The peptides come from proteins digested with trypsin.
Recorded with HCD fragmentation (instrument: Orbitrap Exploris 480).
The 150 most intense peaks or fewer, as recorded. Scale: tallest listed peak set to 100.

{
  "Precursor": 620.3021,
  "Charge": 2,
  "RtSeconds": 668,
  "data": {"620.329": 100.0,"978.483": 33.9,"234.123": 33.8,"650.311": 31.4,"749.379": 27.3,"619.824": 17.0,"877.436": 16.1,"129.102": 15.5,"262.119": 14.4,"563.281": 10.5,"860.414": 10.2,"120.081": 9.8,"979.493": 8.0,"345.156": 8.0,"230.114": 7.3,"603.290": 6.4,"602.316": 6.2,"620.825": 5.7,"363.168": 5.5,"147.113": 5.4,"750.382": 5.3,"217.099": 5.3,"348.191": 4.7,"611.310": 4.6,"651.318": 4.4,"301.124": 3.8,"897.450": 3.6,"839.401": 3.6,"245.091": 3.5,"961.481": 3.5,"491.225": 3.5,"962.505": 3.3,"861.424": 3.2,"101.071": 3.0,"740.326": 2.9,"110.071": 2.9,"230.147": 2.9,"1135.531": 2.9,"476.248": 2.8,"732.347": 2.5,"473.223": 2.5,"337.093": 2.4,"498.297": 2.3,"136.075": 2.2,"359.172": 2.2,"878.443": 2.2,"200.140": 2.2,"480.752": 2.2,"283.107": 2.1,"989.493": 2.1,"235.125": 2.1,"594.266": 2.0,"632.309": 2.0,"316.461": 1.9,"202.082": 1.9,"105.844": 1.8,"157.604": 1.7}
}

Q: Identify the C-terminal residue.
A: Lysine, written K.

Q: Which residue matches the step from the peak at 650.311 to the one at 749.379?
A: The gap equals 99.068 and corresponds to valine (V), which has a residue mass of 99.068.

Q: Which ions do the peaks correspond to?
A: 101.071 [imm. Q]; 120.081 [imm. F]; 129.102 [y1-H2O+]; 147.113 [y1+]; 202.082 [internal-NS]; 230.114 [internal-TQ]; 234.123 [a2+]; 235.125 [a2+ 13C]; 245.091 [b2-NH3+]; 262.119 [b2+]; 345.156 [b3-H2O+]; 348.191 [y3+]; 363.168 [b3+]; 476.248 [y4+]; 491.225 [b4+]; 563.281 [y5+]; 650.311 [y6+]; 651.318 [y6+ 13C]; 732.347 [y7-NH3+]; 749.379 [y7+]; 750.382 [y7+ 13C]; 860.414 [y8-NH3+]; 861.424 [y8-NH3+ 13C]; 877.436 [y8+]; 878.443 [y8+ 13C]; 978.483 [y9+]; 979.493 [y9+ 13C]

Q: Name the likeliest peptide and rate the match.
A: NFTQVSSQNSK, very strong